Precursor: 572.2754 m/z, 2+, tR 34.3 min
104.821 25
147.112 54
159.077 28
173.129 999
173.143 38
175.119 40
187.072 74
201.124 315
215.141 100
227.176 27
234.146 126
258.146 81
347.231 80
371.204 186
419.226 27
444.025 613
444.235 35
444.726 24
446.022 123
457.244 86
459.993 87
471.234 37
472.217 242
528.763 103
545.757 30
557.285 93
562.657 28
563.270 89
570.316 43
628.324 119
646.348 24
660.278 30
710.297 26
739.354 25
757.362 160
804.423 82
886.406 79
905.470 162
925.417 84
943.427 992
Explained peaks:
147.112	y1
234.146	y2
371.204	y3
557.285	y4
628.324	y5
757.362	y6
886.406	y7
943.427	y8
472.217	y8(2+)
528.763	y9(2+)
201.124	b2
258.146	b3
739.354	y6-H2O
925.417	y8-H2O
173.129	a2
563.270	p-H2O(2+)
159.077	int GE-CO
187.072	int GE
Likeliest peptide: SLGEEAWHSK - very high, 99%
Theoretical neutral mass: 1142.5356 Da
Precursor mass error: +0.5 ppm
Explained intensity: 69%
Backbone bonds with an ion: 9 of 9
Source protein: Neural cell adhesion molecule 1 (Ncam1, P13596)
Observed mass: 1142.536 Da

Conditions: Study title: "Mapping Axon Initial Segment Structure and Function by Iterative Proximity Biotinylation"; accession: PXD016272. Organism of origin: Rattus norvegicus. Conditions of this sample: strain: Sprague-Dawley; material: primary hippocampal neurons; extract: streptavidin pull-down of biotinylated proteins. Proteins were proteolysed with trypsin. MS/MS fragmentation: HCD.